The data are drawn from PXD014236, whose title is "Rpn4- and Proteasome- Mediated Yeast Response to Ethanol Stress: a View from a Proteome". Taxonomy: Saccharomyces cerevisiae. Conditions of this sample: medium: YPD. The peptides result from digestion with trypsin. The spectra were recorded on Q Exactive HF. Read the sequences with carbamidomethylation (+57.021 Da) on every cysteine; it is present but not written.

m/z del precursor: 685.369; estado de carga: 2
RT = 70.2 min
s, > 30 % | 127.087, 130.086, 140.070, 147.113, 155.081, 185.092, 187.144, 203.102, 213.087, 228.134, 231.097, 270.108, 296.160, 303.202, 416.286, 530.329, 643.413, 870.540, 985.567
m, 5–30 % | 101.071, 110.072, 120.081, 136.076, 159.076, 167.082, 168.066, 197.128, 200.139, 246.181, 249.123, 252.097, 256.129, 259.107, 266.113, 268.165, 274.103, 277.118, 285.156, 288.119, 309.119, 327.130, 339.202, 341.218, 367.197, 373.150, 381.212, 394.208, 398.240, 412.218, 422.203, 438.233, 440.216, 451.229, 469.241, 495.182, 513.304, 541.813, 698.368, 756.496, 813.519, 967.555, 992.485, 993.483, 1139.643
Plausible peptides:
* TEGPDGGLLNLGVK	99%
Calculated mass: 1368.7249 Da | Matched intensity: 64% | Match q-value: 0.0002 | Protein match: DNA-directed RNA polymerase I subunit RPA135 (RPA135, P22138) | Position in protein: 53-66 | Taxon: Saccharomyces cerevisiae | Neutral mass: 1368.723 Da
Fragment annotation: 203.102 [a2], 870.540 [y9], 127.087 [int. GP-CO], 270.108 [b3-H2O], 147.113 [y1], 643.413 [y6], 231.097 [b2], 303.202 [y3], 985.567 [y10], 530.329 [y5], 130.086 [y1-NH3], 213.087 [b2-H2O], 155.081 [int. GP], 228.134 [int. LN], 416.286 [y4], 285.156 [int. NLG], 813.519 [y8], 756.496 [y7], 288.119 [b3], 246.181 [y2], 341.218 [int. LLN], 327.130 [int. GPDG], 200.139 [int. LN-CO], 541.813 [y11^2+], 1139.643 [y12], 440.216 [int. PDGGL], 513.304 [y5-NH3], 398.240 [int. GLLN], 967.555 [y10-H2O]